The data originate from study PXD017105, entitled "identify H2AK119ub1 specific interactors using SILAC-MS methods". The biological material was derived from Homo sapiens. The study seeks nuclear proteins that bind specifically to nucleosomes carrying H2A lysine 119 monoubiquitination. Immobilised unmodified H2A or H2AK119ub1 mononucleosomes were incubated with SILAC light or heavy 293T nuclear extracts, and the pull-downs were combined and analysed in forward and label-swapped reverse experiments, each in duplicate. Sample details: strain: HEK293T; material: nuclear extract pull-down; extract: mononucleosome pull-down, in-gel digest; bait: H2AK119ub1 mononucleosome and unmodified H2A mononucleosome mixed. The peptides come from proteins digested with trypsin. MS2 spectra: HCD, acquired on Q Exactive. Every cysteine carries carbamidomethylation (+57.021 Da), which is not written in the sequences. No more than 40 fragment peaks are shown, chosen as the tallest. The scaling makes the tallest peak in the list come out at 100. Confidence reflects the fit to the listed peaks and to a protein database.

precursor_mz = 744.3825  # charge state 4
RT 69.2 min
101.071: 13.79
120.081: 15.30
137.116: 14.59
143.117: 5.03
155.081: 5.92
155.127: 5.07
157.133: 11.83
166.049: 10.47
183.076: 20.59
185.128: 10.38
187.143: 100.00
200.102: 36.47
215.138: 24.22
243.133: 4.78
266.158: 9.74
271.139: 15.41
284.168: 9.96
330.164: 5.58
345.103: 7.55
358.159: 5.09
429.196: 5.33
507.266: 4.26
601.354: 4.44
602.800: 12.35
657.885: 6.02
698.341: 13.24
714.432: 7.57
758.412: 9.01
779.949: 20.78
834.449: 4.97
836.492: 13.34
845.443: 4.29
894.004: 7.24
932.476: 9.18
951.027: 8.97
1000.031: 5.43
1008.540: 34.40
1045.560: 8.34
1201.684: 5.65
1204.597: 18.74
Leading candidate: AQALEDLAGFK[Label:13C(6)15N(2)]ELFQTPGTDK[Label:13C(6)15N(2)]PTTDEK[Label:13C(6)15N(2)], probability 90%
Modifications: a heavy SILAC label on K11, a heavy SILAC label on K21 and a heavy SILAC label on K27
Theoretical neutral mass: 2973.5033 Da
Error: -0.8 ppm
Intensity explained: 38%
Organism: Homo sapiens
Order not fixed by the main ion series: A1-Q2, L4-T16, P17-D20, P22-D25
What each peak is:
  101.071 Imm-Q
  120.081 Imm-F
  137.116 y1-18
  155.127 y1
  183.076 b2-17
  200.102 b2
  266.158 y2-18
  271.139 b3
  284.168 y2
  358.159 internal LED
  429.196 internal ALED
  507.266 internal PGTDK[Label:13C(6)15N(2)]
  602.800 y11^2
  698.341 y6
  834.449 y7
  1204.597 y11